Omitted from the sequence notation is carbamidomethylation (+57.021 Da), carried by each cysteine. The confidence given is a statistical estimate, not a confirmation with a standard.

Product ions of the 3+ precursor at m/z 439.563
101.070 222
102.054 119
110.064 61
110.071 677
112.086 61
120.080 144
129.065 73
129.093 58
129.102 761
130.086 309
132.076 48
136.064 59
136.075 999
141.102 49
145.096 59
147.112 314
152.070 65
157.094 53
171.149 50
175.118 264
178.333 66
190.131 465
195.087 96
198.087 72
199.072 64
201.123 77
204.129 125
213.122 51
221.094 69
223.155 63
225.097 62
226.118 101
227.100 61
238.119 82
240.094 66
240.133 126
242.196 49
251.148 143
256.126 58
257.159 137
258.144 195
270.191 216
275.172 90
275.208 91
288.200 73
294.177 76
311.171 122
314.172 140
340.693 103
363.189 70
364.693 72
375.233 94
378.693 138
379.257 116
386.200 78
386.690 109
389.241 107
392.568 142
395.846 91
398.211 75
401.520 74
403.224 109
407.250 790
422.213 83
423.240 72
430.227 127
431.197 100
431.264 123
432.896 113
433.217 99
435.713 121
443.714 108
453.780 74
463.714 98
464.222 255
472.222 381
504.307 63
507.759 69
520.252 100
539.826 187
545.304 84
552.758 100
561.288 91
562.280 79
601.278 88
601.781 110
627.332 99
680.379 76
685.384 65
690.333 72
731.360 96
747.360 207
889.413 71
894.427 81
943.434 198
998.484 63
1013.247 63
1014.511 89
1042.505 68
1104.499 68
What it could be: unidentified
Measured neutral mass: 1315.667 Da

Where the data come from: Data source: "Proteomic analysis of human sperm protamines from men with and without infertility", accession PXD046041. Taxonomy: Homo sapiens. Conditions of this sample: material: sperm; extract: acid-extracted protamines, gel bands of protamine 1 and 2. The enzyme used for digestion was trypsin. What were the spectra measured on? Orbitrap Fusion Lumos.